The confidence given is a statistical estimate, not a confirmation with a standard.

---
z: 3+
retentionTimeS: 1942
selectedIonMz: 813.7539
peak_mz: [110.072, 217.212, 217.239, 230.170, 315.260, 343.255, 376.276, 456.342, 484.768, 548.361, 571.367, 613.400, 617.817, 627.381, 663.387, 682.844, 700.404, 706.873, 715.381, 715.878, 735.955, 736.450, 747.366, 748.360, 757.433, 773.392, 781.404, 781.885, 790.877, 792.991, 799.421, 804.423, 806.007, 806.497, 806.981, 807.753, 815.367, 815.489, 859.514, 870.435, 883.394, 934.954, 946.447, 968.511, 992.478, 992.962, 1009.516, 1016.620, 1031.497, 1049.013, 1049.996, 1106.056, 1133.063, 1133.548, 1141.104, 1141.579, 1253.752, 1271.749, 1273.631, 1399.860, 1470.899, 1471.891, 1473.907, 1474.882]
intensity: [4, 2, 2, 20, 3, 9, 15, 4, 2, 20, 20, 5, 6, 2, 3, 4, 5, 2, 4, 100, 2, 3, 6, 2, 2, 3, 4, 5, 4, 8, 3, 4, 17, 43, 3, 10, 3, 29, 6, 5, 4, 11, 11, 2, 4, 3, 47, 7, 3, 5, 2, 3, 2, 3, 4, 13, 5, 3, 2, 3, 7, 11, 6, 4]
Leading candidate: [+229.1629]-LLDEGHDPVHESPVDTAK[+229.1629], carrying a sodium ion in place of a proton (+21.982 Da) at an undetermined site [good, 90%]
Neutral mass: 2438.240 Da
What each peak is:
  376.28 y1 +K[+229.1629]
  548.36 y3 +TA
  663.39 y4 +D
  859.51 y6 +PV
  617.82 y9(2+) +HE[+21.9819]S
  715.88 y11(2+) +PV
  773.39 y12(2+) +D
  870.44 y14(2+) +GH
  934.95 y15(2+) +E
  992.48 y16(2+) +D
  1049.01 y17(2+) +L
  343.26 b1 +[+229.1629]-L
  456.34 b2 +L
  571.37 b3 +D
  700.40 b4 +E
  757.43 b5 +G
  1009.52 b7 +HD
  747.37 b11(2+)
  790.88 b12(2+) +S
  946.45 b15(2+) +PVD
  706.87 y11-H2O(2+)
  781.89 b12-H2O(2+)
  315.26 a1
  807.75 p-H2O(3+)
  110.07 immonium H
  230.17 cleaved tag

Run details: The sample originates from Rattus norvegicus. Experimental condition: material: adenohypophysis; multiplexed conditions: negative control and GnRH (gonadorelin) treated. Digest: trypsin. Mass spectrometer: Q Exactive HF. Fragmentation method: HCD.